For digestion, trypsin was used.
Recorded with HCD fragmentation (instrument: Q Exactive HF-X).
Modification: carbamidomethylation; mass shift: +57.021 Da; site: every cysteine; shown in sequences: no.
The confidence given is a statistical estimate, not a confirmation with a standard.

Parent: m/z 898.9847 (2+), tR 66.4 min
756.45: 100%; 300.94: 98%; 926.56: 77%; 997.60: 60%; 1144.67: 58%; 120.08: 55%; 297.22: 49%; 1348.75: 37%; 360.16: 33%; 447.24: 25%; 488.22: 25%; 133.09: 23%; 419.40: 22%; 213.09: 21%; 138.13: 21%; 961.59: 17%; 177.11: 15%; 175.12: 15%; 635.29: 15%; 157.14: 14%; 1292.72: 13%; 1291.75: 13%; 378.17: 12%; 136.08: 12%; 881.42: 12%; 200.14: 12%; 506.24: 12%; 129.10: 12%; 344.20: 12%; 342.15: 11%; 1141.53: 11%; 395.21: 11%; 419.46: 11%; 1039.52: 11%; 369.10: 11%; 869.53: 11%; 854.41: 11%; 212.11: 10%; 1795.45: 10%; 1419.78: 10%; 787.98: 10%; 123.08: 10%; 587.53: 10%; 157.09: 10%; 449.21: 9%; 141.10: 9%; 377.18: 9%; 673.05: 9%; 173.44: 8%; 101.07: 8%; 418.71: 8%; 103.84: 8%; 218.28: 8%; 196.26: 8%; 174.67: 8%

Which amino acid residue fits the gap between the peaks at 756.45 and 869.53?
A residue mass of 113.08, that of leucine or isoleucine (L/I), matches the observed gap of 113.08.

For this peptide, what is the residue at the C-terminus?
R, arginine.

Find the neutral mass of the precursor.
The value is 1795.955 Da, the product of (m/z − 1.00728) and 2.

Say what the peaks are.
120.08: immonium F
175.12: y(1)
213.09: b(2)-H2O
360.16: b(3)-H2O
377.18: internal TFAG
378.17: b(3)
447.24: y(4)
449.21: b(4)
488.22: b(5)-H2O
506.24: b(5)
635.29: b(6)-H2O
756.45: y(7)
869.53: y(8)
926.56: y(9)
997.60: y(10)
1144.67: y(11)
1291.75: y(12)
1348.75: y(13)
1419.78: y(14)

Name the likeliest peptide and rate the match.
ETFAGFFAGLPLVSANR
Reliability: very high

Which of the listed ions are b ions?
b3, b4 and b5.

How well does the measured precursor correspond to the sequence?
The deviation from the calculated m/z of 898.9701 is +16.2 ppm.

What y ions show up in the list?
y1, y4, y7, y8, y9, y10, y11, y12, y13 and y14.

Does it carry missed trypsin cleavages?
None present.